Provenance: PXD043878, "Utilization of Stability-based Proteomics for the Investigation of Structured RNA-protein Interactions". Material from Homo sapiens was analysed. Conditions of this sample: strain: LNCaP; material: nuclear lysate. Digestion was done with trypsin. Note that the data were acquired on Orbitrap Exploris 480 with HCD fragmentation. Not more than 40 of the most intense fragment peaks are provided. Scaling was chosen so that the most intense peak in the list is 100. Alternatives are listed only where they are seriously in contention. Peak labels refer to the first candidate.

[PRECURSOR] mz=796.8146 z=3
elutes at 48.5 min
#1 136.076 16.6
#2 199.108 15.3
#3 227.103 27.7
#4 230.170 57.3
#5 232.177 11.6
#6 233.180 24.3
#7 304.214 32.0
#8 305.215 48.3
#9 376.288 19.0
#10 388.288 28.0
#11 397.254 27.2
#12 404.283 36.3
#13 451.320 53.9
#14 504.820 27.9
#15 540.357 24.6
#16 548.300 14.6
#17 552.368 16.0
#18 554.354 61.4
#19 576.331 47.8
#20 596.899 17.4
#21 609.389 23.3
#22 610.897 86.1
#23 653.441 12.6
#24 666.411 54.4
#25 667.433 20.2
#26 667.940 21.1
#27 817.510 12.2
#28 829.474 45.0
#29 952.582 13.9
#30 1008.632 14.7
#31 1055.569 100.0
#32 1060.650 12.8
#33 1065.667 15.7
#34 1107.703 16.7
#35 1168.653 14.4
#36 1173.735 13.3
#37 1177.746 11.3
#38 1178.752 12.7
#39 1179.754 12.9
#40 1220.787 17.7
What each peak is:
451.320	y1
552.368	y2
609.389	y3
666.411	y4
829.474	y5
1055.569	y7
1168.653	y8
404.283	b1
576.331	b3
1008.632	b4
504.820	b4++
1107.703	b5
554.354	b5++
1220.787	b6
610.897	b6++
667.433	b7++
376.288	a1
199.108	internal PE-CO
227.103	internal PE
136.076	imm(Y)
305.215	tag ion
667.940	b7++ 13C
Sequence: (tmtpro)-VGDK(tmtpro)VLLPEYGGTK(tmtpro) [0.99]
Formula: C91[13C]21H185N19[15N]6O30
Monoisotopic mass: 2387.4246 Da
Precursor mass error: -1.1 ppm
Cleavages seen: 11 of 13
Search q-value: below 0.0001
From protein: 10 kDa heat shock protein, mitochondrial (HSPE1, P61604)
Protein's organism: Homo sapiens
Measured neutral mass: 2387.422 Da
Order taken from the database: G2-D3, P8-E9